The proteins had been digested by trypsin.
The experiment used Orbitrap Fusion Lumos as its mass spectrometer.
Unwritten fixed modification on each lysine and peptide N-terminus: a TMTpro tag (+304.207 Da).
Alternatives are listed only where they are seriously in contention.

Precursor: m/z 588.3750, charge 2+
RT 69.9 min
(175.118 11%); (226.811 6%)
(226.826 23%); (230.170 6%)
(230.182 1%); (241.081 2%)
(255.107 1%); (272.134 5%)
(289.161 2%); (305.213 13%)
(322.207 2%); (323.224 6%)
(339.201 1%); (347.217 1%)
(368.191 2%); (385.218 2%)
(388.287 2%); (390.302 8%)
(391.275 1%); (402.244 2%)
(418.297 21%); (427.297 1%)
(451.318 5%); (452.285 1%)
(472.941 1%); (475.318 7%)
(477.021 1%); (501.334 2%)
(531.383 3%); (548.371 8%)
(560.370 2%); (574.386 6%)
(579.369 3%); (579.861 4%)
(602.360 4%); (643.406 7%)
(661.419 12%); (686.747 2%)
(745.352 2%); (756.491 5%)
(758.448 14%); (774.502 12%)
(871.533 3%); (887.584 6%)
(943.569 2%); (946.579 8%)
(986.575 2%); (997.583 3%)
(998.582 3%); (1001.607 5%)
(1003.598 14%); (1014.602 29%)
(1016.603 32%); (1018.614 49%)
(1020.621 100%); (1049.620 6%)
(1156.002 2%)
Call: LGVSLLNR, probability 0.99
Elemental formula: C46[13C]7H95N13[15N]2O14 | Monoisotopic mass: 1174.7358 Da | Explained intensity: 30% | Measured neutral mass: 1174.735 Da
Ion assignments: 175.118 y1, 272.134 y2-NH3, 289.161 y2, 305.213 tag ion, 385.218 y3-NH3, 390.302 a1, 402.244 y3, 418.297 b1, 475.318 b2, 574.386 b3, 579.369 parent-H2O²⁺, 579.861 parent-NH3²⁺, 602.360 y5, 643.406 b4-H2O, 661.419 b4, 756.491 b5-H2O, 758.448 y7, 774.502 b5, 887.584 b6